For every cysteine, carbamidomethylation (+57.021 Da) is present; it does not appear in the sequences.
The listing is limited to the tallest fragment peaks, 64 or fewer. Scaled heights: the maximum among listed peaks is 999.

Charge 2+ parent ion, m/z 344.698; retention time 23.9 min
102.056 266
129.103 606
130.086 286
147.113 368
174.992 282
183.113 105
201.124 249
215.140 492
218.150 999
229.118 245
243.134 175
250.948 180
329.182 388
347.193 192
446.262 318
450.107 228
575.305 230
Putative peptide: TIASTPV
Probability: 60%
Could also be: n/a
Peak annotations:
215.140 b2

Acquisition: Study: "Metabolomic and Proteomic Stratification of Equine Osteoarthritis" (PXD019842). The sample under study is from Equus caballus. Proteins were digested with trypsin. Source instrument: Q Exactive.